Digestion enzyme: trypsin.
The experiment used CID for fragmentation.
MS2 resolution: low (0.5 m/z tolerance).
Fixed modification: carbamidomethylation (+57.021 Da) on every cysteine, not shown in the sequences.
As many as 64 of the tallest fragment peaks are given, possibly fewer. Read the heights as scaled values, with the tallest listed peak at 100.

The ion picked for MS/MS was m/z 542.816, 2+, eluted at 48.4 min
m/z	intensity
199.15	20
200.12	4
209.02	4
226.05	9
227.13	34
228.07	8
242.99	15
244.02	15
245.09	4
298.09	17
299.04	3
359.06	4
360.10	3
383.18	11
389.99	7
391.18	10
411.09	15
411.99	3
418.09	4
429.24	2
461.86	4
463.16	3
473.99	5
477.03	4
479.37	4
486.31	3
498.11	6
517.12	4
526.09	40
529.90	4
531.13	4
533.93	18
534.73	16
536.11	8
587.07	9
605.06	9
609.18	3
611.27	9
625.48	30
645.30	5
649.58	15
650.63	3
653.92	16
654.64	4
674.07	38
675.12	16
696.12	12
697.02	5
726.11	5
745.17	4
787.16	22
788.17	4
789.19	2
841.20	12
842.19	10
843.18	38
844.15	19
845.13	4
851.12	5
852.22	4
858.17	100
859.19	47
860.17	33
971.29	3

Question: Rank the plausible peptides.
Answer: {"IIAISLDDPK": 0.99}

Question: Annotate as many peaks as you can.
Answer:
a2: 199.15
b2-H2O: 209.02
y2-H2O: 226.05
b2: 227.13
b3: 298.09
y3: 359.06
a4: 383.18
b4: 411.09
b4+i: 411.99
y4: 473.99
b5: 498.11
precursor-H2O(2+): 533.93
y5: 587.07
b6: 611.27
y6: 674.07
y6+i: 675.12
b7: 726.11
y7: 787.16
y7+i: 788.17
b8: 841.20
y8: 858.17
y8+i: 859.19
y9: 971.29

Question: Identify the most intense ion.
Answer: Ion y8 is the peak at m/z 858.17: the last 8 residues (AISLDDPK), charge 1+.

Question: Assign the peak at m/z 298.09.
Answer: The signal at m/z 298.09 corresponds to b3, namely the first 3 residues (IIA), charge 1+.

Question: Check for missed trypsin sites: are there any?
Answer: The peptide contains none.